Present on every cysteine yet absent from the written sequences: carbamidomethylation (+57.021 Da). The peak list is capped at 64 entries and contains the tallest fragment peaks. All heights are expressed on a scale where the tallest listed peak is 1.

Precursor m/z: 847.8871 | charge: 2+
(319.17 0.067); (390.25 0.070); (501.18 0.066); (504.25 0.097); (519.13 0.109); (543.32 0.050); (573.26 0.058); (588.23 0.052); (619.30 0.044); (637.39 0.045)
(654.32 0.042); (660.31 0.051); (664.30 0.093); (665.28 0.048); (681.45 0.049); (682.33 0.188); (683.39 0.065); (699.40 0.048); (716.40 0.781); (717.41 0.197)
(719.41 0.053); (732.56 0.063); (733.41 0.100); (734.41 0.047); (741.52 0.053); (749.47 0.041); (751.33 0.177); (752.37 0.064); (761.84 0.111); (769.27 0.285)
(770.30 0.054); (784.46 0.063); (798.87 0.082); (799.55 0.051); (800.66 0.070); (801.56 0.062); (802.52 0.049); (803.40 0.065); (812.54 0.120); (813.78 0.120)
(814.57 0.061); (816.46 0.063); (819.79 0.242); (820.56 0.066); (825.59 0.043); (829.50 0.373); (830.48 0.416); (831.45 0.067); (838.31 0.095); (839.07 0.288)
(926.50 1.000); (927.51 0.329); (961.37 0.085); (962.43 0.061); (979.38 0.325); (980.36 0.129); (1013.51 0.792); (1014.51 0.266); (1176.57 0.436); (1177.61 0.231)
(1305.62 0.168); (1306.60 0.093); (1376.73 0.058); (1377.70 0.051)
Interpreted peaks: {"b3": 319.17, "b4": 390.25, "b5-H2O": 501.18, "y4": 504.25, "b5": 519.13, "y5": 619.30, "a6": 654.32, "b6-H2O": 664.30, "b6-H2O isotope": 665.28, "b6": 682.33, "b6 isotope": 683.39, "y6-NH3": 699.40, "y6": 716.40, "y6 isotope": 717.41, "b7-H2O": 751.33, "b7-H2O isotope": 752.37, "b7": 769.27, "b7 isotope": 770.30, "y7": 829.50, "a8": 838.31, "prec-H2O++": 839.07, "y8": 926.50, "y8 isotope": 927.51, "b9-H2O": 961.37, "b9": 979.38, "b9 isotope": 980.36, "y9": 1013.51, "y9 isotope": 1014.51, "y10": 1176.57, "y10 isotope": 1177.61, "y11": 1305.62, "y12": 1376.73, "y12 isotope": 1377.70}
Top hit: CSAAEYSPLPDDTIR
Confidence: high
Competing matches: -
Modified residues: only the fixed ones; Monoisotopic mass: 1693.7618 Da; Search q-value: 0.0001; Neutral mass: 1693.760 Da

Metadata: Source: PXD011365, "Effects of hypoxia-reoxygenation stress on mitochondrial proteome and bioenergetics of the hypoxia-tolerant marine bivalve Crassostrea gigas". organism=Magallana gigas. The sample: material: gill mitochondria; extract: phosphoprotein-enriched mitochondrial proteins. The enzyme used for digestion was trypsin. Tandem mass spectra were obtained by CID. Fragment tolerance: 0.5 m/z.